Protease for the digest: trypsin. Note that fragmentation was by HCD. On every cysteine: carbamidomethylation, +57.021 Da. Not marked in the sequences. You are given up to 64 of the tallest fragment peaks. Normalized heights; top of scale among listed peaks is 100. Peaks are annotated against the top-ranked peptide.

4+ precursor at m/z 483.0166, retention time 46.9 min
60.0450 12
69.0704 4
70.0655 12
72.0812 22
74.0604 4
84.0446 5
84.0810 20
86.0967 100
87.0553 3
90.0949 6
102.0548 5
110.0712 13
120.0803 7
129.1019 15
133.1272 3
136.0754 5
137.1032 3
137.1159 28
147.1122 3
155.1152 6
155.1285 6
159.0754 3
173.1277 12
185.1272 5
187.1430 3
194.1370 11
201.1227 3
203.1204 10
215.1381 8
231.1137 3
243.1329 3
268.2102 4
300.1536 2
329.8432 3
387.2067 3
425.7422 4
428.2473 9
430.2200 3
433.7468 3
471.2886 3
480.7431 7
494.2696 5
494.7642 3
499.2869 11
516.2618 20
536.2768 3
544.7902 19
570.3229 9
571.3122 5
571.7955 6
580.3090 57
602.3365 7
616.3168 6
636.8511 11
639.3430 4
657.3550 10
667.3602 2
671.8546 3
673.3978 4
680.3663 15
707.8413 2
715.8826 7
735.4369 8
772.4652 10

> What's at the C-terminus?
Lysine, written K.

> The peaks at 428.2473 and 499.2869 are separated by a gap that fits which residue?
The peaks are 71.0396 apart, matching alanine (A) with residue mass 71.0371.

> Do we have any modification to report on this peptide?
No modifications to list.

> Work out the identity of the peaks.
y1: 147.1122
y1^2+: 74.0604
y6^2+: 425.7422
y7^2+: 494.2696
y7^3+: 329.8432
y8^2+: 544.7902
y9^2+: 580.3090
y9^3+: 387.2067
y10^2+: 636.8511
y11^2+: 680.3663
y12^2+: 715.8826
b4: 428.2473
b5: 499.2869
b6: 570.3229
b7: 657.3550
y1-H2O: 129.1019
y8-NH3^2+: 536.2768
y9-H2O^2+: 571.3122
y9-NH3^2+: 571.7955
y11-NH3^2+: 671.8546
b7-H2O: 639.3430
a5: 471.2886
internal-AS: 159.0754
internal-SI-CO: 173.1277
internal-IA: 185.1272
internal-SI: 201.1227
internal-EI-CO: 215.1381
internal-EI: 243.1329
internal-GEI: 300.1536
immonium S: 60.0450
immonium P: 70.0655
immonium E-H2O: 84.0446
immonium K-NH3: 84.0810
immonium L/I: 86.0967
immonium E: 102.0548
immonium H: 110.0712
immonium Y: 136.0754

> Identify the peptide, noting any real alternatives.
KGEIAASIATHMRPYRK
Reliability: 0.99

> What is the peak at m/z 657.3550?
m/z 657.3550 = b7; the first 7 residues (KGEIAAS), charge 1+.

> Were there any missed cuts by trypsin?
The enzyme failed to cut after K1 and R16, giving a count of 2.

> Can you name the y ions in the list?
y1, y6, y7, y8, y9, y10, y11 and y12.

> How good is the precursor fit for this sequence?
Theoretical m/z 483.0176; mass error -2.1 ppm.